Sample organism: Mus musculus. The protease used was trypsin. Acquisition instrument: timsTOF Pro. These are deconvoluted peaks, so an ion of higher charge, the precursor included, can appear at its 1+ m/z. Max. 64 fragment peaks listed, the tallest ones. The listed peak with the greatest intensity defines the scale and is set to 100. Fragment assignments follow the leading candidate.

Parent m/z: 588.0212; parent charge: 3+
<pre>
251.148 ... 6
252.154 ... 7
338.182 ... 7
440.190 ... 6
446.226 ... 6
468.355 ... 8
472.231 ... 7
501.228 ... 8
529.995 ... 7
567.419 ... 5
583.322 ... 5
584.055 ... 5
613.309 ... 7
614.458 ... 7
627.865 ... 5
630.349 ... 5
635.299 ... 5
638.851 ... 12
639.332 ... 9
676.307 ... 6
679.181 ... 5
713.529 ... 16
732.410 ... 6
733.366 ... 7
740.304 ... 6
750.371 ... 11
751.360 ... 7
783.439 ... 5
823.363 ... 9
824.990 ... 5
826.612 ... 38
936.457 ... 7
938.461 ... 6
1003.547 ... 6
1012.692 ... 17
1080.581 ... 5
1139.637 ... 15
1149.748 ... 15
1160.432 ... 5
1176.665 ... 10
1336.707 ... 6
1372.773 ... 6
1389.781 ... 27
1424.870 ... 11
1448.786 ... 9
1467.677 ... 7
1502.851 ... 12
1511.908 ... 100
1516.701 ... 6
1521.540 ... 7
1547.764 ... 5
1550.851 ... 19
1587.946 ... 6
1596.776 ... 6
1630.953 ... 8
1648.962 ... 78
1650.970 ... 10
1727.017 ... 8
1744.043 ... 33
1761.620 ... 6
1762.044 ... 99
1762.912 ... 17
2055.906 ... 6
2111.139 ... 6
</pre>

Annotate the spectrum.
614.458 y5
713.529 y6
826.612 y7
1012.692 y8
1149.748 y9
1424.870 y11
1511.908 y12
1648.962 y13
824.990 y13^2
251.148 b2
338.182 b3
613.309 b5
750.371 b6
936.457 b7
638.851 b10^2
1389.781 b11
1502.851 b12
468.355 y4-H2O
1630.953 y13-H2O
1762.044 precursor

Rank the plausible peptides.
LHSFQHWLVKLIIK
Assignment confidence: 0.99

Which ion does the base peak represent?
That's y12 at m/z 1511.908, in other words the last 12 residues (SFQHWLVKLIIK), charge 1+.